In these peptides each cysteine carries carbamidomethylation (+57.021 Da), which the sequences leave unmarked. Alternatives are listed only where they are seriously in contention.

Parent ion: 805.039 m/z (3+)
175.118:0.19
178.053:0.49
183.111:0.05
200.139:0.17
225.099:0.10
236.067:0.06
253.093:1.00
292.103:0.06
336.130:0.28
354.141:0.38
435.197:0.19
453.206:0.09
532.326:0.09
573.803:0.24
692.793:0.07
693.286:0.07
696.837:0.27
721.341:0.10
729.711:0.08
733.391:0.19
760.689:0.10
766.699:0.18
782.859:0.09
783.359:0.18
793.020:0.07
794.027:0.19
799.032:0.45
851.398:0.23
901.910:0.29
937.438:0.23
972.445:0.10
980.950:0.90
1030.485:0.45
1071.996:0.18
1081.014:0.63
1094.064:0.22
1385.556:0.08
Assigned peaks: 175.118 is y(1); 225.099 is a(2); 253.093 is b(2); 336.130 is b(3)-18; 354.141 is b(3); 435.197 is b(4)-18; 453.206 is b(4); 532.326 is y(4); 573.803 is y(9)(2+); 696.837 is y(11)(2+); 766.699 is y(20)(3+); 782.859 is y(13)(2+); 799.032 is precursor-18(3+); 851.398 is y(14)(2+); 901.910 is y(15)(2+); 937.438 is y(16)(2+); 972.445 is y(17)-17(2+); 980.950 is y(17)(2+); 1030.485 is y(18)(2+); 1071.996 is y(19)-18(2+); 1081.014 is y(19)(2+)
Shortlist:
  DHTVSATHGDMDQNTRDIIMR 0.99
PTMs: none | Formula: C96H157N33O36S2 | Calculated monoisotopic mass: 2412.0910 Da | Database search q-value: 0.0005 | Residues whose order the peaks leave open: G9-D10, M11-D12, Q13-D17, I18-M20

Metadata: Enzyme used for proteolysis: trypsin. Acquisition was done on Q Exactive HF.